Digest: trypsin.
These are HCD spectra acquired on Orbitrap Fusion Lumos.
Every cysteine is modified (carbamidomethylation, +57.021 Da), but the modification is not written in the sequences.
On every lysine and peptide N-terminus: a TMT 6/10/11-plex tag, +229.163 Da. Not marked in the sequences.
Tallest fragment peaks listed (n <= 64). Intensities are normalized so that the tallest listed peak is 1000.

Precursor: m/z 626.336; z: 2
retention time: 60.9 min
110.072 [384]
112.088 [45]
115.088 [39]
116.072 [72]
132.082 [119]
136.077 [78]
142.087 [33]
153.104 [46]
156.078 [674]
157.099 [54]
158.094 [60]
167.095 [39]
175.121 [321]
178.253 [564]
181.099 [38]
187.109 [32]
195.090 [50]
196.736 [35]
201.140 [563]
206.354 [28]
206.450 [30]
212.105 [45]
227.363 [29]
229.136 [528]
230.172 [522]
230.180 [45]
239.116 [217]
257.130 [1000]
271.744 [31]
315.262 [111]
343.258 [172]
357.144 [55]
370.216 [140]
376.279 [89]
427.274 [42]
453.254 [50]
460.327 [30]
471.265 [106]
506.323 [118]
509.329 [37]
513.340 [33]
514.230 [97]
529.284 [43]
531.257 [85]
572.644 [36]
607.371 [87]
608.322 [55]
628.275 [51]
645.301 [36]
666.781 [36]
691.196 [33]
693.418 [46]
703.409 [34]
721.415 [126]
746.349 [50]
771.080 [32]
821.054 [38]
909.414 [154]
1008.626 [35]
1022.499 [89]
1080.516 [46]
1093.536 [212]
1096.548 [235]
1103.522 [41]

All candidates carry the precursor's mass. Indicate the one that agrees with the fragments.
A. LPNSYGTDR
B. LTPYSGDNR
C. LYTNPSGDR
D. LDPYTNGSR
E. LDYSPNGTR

Selected: C, LYTNPSGDR. The matched b and y ions number 3 for A, 3 for B, 9 for C, 3 for D and 3 for E.

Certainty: almost certain, 99%
Labelled peaks: 112.088 immonium R-NH3; 136.077 immonium Y; 158.094 y1-NH3+; 175.121 y1+; 230.172 whole tag; 257.130 y5-H2O++; 315.262 a1+; 343.258 b1+; 506.323 b2+; 514.230 y5-NH3+; 531.257 y5+; 607.371 b3+; 628.275 y6-NH3+; 645.301 y6+; 693.418 a4+; 703.409 b4-H2O+; 721.415 b4+; 746.349 y7+; 909.414 y8+